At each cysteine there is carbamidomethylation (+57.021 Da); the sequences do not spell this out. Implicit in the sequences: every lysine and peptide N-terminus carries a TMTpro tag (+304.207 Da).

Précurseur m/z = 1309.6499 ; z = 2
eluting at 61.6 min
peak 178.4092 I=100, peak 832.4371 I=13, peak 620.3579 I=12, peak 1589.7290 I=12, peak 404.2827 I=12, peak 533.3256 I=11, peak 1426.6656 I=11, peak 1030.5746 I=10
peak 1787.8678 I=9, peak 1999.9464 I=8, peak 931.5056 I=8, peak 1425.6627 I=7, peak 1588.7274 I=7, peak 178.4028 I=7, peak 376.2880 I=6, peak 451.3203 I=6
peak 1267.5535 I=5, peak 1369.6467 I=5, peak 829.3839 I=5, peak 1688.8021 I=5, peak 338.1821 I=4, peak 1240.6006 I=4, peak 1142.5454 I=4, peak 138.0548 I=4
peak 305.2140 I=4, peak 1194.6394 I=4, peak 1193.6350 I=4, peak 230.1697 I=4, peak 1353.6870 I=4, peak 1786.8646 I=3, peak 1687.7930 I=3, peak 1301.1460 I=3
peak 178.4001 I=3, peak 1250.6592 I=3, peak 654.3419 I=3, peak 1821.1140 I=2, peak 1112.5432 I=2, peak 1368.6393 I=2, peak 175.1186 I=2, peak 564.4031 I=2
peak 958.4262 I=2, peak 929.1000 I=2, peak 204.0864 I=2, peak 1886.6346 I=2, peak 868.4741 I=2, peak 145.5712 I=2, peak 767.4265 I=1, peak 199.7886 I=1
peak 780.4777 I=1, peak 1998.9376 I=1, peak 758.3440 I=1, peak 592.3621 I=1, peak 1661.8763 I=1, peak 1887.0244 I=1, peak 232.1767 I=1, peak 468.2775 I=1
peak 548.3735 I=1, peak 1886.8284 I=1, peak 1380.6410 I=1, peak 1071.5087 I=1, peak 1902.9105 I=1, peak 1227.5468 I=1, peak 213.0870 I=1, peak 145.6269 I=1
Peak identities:
175.1186,y(1) +R
338.1821,y(2) +Y
758.3440,y(5) +QYE
829.3839,y(6) +A
958.4262,y(7) +E
1071.5087,y(8) +I
1142.5454,y(9) +A
1368.6393,y(11) +PE
1425.6627,y(12) +G
1588.7274,y(13) +Y
1687.7930,y(14) +V
1786.8646,y(15) +V
1998.9376,y(17) +PD
404.2827,b(1) +V
533.3256,b(2) +E
620.3579,b(3) +S
832.4371,b(5) +PD
931.5056,b(6) +V
1030.5746,b(7) +V
1193.6350,b(8) +Y
1250.6592,b(9) +G
376.2880,a(1)
592.3621,a(3)
1301.1460,precursor-NH3²⁺
305.2140,intact tag
1194.6394,b(8) 13C
1426.6656,y(12) 13C
1589.7290,y(13) 13C
1688.8021,y(14) 13C
Proposed peptide: VESPDVVYGPEAIEAQYEYR
P(correct): 0.99
Other contenders: none close
Monoisotopic mass: 2617.2873 Da
Backbone bonds with an ion: 15 of 19
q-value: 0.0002
From protein: Inositol-3-phosphate synthase 1 (ISYNA1, Q9NPH2)
Observed mass: 2617.285 Da

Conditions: Taxonomy: Homo sapiens. The sample: strain: HCT116; material: cell lysate; extract: soluble fraction after 48-58 °C heat gradient; multiplexed treatments: water control, O-acetyl-ADP-ribose, ADP-ribose, nicotinamide, NAD, AMP (1 mM each). The digest was prepared with trypsin. Mass spectrometer Orbitrap Fusion Lumos, fragmentation HCD.